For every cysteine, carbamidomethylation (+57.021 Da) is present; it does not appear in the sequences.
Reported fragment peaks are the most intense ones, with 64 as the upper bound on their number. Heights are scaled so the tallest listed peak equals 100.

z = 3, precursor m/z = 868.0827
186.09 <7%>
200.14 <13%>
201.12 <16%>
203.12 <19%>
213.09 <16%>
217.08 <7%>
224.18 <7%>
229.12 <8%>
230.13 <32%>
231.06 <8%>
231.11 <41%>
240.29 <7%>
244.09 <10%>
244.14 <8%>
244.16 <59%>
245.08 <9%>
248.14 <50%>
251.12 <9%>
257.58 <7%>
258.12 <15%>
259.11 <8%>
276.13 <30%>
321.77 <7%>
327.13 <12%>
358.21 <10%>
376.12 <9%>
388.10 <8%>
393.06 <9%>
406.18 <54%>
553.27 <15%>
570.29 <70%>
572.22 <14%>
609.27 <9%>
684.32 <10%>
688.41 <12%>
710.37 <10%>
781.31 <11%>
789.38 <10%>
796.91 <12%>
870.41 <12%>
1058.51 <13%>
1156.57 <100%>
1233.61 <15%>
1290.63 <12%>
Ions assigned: 244.16 [y2 +PK] | 358.21 [y3 +N] | 570.29 [y5 +PD] | 684.32 [y6 +N] | 1156.57 [y10] | 276.13 [b2 +QF] | 553.27 [y5-NH3] | 258.12 [b2-H2O] | 259.11 [b2-NH3] | 406.18 [b3-NH3] | 1290.63 [b11-H2O] | 248.14 [a2] | 201.12 [DI-CO internal] | 213.09 [PD internal] | 217.08 [ED-CO internal] | 229.12 [DI internal] | 245.08 [ED internal] | 327.13 [NPD internal] | 376.12 [MED internal]
Sequences that fit:
1. QFFMEDIVLANHPDIFNPDNPK as its M+1 isotope [60%]
2. QFFMEDIVLAN[Deamidated]HPDIFNPDNPK [30%]
Source protein: Double-strand break repair protein MRE11 (MRE11, P49959)
Species: Homo sapiens

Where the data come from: Species: Homo sapiens. Sample details: material: colon mucosa biopsy; clinical group: rheumatoid arthritis, gastrointestinal healthy; method: label-free LC-MS/MS, Q Exactive Plus, positive DDA. The protein sample was treated with trypsin for digestion. Fragmentation = HCD.